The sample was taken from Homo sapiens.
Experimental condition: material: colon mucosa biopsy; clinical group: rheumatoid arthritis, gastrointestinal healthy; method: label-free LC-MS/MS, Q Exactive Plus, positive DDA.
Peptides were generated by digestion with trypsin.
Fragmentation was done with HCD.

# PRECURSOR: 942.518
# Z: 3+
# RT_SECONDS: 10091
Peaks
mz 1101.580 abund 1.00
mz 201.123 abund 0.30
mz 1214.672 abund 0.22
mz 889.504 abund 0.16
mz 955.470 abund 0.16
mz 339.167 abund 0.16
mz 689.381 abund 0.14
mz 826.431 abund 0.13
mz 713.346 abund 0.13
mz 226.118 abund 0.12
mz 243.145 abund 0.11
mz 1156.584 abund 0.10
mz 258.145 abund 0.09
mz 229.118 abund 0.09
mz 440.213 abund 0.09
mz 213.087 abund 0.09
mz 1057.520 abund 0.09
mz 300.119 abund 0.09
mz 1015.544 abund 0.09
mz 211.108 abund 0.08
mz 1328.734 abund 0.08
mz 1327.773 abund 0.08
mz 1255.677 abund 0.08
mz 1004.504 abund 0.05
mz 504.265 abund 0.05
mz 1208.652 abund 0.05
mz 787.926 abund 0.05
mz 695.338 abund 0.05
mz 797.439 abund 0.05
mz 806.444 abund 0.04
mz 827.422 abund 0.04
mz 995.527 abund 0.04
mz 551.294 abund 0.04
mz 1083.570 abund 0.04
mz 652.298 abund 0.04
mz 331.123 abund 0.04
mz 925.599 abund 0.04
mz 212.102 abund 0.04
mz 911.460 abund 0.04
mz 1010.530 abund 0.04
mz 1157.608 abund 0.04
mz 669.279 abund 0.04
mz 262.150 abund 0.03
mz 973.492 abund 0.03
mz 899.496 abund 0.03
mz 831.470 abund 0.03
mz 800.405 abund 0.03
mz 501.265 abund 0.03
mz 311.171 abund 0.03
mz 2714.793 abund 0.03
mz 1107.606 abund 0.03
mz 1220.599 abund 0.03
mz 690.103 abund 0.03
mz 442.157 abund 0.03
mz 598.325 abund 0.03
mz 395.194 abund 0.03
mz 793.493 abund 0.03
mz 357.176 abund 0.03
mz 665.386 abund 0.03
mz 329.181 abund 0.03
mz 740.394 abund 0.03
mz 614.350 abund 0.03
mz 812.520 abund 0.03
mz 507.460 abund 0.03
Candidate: EVQTNDLKEVVNKLIPDSIGKDIEK with an M+1 precursor - 85%; EVQTNDLKEVVN(+0.98)KLIPDSIGKDIEK - 5%
Either deamidation, or the instrument picked a heavier isotope.
Matched intensity: 66% | Backbone bonds with an ion: 11 of 24 | Precursor neutral mass: 2824.532 Da (M+1 peak)
Peak identities (best match):
m/z 201.12: a2
m/z 211.11: b2-18
m/z 213.09: internal-PD
m/z 229.12: b2
m/z 243.15: internal-NK
m/z 258.15: y2-18
m/z 300.12: internal-PDS
m/z 329.18: a3
m/z 331.12: internal-TND
m/z 339.17: b3-18
m/z 357.18: b3
m/z 440.21: b4-18
m/z 504.27: y4
m/z 551.29: y10^2
m/z 598.33: internal-PDSIGK
m/z 614.35: y5-18
m/z 669.28: b6-18
m/z 689.38: y6
m/z 740.39: b13-18^2
m/z 797.44: b14-17^2
m/z 889.50: y8
m/z 911.46: b8-17
m/z 1057.52: b9
m/z 1083.57: y10-18
m/z 1101.58: y10
m/z 1156.58: b10
m/z 1214.67: y11
m/z 1255.68: b11
m/z 1327.77: y12